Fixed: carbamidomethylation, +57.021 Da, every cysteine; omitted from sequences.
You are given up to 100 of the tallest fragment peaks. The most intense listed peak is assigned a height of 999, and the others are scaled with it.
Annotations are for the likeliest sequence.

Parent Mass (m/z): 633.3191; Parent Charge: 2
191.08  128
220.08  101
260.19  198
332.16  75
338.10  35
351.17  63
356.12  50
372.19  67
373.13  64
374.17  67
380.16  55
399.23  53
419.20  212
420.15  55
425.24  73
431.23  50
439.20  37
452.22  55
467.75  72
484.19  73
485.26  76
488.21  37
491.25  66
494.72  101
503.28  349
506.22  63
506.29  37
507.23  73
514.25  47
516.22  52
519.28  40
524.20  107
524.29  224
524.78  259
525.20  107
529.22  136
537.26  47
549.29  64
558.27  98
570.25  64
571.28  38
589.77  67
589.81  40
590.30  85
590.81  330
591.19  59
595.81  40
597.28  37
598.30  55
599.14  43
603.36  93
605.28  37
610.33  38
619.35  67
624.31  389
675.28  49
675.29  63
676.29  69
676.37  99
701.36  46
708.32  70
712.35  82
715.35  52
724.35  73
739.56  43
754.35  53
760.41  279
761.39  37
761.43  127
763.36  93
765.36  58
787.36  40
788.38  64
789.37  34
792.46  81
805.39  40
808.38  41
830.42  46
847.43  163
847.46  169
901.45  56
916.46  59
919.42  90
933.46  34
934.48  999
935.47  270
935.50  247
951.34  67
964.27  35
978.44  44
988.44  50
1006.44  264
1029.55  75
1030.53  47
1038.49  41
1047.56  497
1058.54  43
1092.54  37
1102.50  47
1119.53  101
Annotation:
y2	260.19
b3	332.16
internal KEN	372.19
internal ENE	373.13
b4	419.20
b8(2+)	439.20
y8(2+)	467.75
y4-18	485.26
b5-18	488.21
b9-18(2+)	494.72
y4	503.28
y9(2+)	524.29
y10(2+)	589.81
prec-18(2+)	624.31
y6	760.41
b7	763.36
y7-17	830.42
y7	847.46
y8-18	916.46
y8	934.48
b9-18	988.44
b9	1006.44
y9-18	1029.55
y9-17	1030.53
y9	1047.56
b10-17	1102.50
b10	1119.53
Shortlist:
1) SMLSSKENELK [very strong, 99%]
Mods: none
Elemental formula: C52H92N14O20S
Cleavages seen: 9 of 10
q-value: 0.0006
Protein: Pericentrin (PCNT, O95613)
Protein's organism: Homo sapiens
Observed mass: 1264.624 Da
Order not fixed by the main ion series: K6-E7

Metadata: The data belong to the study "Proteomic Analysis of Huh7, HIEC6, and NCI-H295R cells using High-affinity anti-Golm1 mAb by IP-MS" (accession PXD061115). organism=Homo sapiens. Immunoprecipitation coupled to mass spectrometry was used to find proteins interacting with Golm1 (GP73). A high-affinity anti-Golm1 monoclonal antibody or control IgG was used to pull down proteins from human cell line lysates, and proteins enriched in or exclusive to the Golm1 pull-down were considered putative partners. Cell lysates immunoprecipitated with anti-Golm1 mAb or IgG on beads, eluted, digested for proteomics; LC-MS/MS on Bruker timsTOF. Recorded for this sample: strain: HIEC-6; treatment: control IgG pull-down; extract: immunoprecipitation. The enzyme used for digestion was trypsin. Spectra were acquired on Bruker Daltonics timsTOF series.